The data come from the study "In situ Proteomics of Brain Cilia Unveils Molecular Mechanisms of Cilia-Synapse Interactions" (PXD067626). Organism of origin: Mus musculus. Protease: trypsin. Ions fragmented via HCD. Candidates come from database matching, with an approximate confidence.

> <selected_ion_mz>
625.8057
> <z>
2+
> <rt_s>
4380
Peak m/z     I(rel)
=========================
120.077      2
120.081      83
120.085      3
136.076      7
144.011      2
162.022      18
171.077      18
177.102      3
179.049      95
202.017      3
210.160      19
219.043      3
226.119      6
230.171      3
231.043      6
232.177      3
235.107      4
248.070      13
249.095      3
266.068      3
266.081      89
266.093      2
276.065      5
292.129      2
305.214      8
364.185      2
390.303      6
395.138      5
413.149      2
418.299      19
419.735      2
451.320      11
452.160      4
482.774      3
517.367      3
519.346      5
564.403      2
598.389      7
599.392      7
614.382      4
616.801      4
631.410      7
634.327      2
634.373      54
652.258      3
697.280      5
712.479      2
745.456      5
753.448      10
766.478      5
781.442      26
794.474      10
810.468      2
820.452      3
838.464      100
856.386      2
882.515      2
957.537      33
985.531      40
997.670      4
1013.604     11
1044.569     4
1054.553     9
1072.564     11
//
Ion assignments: y1 +C[Carbamidomethyl] at 179.049 | y2 +S at 266.081 | y3 +F at 413.149 | b1 +[TMTpro]-L at 418.299 | b2 +T at 519.346 | b3 +D at 634.373 | b4 +F at 781.442 | b5 +G at 838.464 | b6 +F at 985.531 | b7 +S at 1072.564 | y2-H2O at 248.070 | y3-H2O at 395.138 | y4-H2O at 452.160 | b5-H2O at 820.452 | b7-H2O at 1054.553 | a1 at 390.303 | a4 at 753.448 | a5 at 810.468 | a6 at 957.537 | a7 at 1044.569 | precursor-H2O²⁺ at 616.801 | FS internal at 235.107 | GFS internal at 292.129 | imm F at 120.081 | whole tag at 305.214
Interpretation: [TMTpro]-LTDFGFSC[Carbamidomethyl], secure, 99%
PTMs: a TMTpro tag on the N-terminus and carbamidomethylation on C8; Chemical formula: C50[13C]7H84N10[15N]2O17S; Precursor mass error: -0.4 ppm; Protein's organism: Mus musculus; Neutral mass: 1249.597 Da; Termini: one end was not made by the enzyme; Residues the ladder does not order: none